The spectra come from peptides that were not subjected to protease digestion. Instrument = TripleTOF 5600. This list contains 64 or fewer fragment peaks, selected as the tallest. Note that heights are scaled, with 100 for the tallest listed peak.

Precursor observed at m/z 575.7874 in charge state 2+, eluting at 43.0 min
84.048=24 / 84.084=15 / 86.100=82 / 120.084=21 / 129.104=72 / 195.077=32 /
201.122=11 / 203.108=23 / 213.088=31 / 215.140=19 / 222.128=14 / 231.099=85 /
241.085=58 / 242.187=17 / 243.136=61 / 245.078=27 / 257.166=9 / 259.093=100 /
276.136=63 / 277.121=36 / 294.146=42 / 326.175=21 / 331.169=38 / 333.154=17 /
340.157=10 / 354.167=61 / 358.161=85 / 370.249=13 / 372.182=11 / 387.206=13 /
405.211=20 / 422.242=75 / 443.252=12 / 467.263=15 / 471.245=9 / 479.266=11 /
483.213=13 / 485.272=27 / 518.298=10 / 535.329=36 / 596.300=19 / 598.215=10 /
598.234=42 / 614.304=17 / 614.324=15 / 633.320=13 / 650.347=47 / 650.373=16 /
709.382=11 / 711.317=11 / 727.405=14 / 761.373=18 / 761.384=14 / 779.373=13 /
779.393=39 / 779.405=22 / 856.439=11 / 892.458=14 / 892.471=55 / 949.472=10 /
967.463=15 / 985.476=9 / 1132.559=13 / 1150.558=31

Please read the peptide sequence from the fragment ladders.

Given a precursor m/z of 575.7874 and a charge of 2+, the neutral mass equals 1149.560 Da.

Beginning at water plus a proton (19.018), read the y ions from the C-terminus:
y2 294.146: +275.128 = maybe F + Q, or K + M(+15.99); order not shown
y3 422.242: +128.096 = K
y4 535.329: +113.087 = L/I
y5 650.347: +115.018 = D
y6 779.393: +129.046 = E
y7 892.471: +113.078 = L/I
From the final y ion to the full peptide (MH+): 258.10 = tentatively E + E

b series, N-terminal end first, starting from the mass of a proton (1.007):
b2 259.093: +258.086 = tentatively E + E
b3 372.182: +113.089 = L/I
b 985.476: +613.294 = an open gap
Going from the last b ion to the whole peptide (MH+ minus water): 147.08 = F

Joining the ladders at b 985.476 and y 294.146: 128.05 = Q

Putting the steps together: [gap 258.086]LEDLKQF. This is not a full sequence. L stands for leucine or isoleucine, which have the same mass.

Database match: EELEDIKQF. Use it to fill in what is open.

258.086 = EE (calculated 258.085)
Total: 1149.555 Da calculated, 1149.560 Da from the precursor.

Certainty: high
What each peak is:
259.09: b2
231.10: a2
358.16: internal LED
422.24: y3
276.14: y2-H2O
243.14: internal EL
354.17: b3-H2O
241.09: b2-H2O
892.47: y7
650.35: y5
598.23: b5-H2O
294.15: y2
779.39: y6
535.33: y4
277.12: y2-NH3
1150.56: precursor
245.08: internal ED
485.27: internal DIKQ
405.21: y3-NH3
215.14: internal EL-CO
242.19: internal IK
967.46: b8-H2O
761.38: y6-H2O
483.21: b4-H2O
633.32: y5-NH3
711.32: b6-H2O
372.18: b3
518.30: y4-NH3
471.25: internal LEDI
985.48: b8